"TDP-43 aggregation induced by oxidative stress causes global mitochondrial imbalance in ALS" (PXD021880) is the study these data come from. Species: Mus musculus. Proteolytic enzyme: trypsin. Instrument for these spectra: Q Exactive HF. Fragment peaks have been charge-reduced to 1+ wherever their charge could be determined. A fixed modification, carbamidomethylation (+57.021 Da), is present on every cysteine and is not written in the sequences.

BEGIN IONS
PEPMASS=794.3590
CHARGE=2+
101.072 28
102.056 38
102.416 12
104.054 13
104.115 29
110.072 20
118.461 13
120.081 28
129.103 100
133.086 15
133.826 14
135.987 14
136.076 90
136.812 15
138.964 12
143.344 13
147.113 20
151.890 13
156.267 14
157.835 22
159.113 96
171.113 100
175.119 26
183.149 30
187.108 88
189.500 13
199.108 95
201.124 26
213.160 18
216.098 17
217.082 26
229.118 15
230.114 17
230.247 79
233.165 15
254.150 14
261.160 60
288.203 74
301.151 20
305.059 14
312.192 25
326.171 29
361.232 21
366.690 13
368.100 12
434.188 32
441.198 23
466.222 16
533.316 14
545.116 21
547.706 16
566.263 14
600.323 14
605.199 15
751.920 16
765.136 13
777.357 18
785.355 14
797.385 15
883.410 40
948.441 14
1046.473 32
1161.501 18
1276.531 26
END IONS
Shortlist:
  TPLDDYSGECFRK 0.99
Mods: only the fixed ones
Calculated monoisotopic mass: 1586.7035 Da
Error: -0.0 ppm
Intensity explained: 37%
Backbone bonds with an ion: 6 of 12
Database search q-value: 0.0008
Taxon: Mus musculus
Observed mass: 1586.703 Da
Order not shown by the fragments: T1-P2, S7-R12
Annotated peaks:
102.056: imm. E
120.081: imm. F
129.103: y1-H2O
136.076: imm. Y
147.113: y1
171.113: a2
199.108: b2
312.192: b3
326.171: internal-PLD
441.198: internal-PLDD
785.355: parent-H2O++
883.410: y7
1046.473: y8
1161.501: y9
1276.531: y10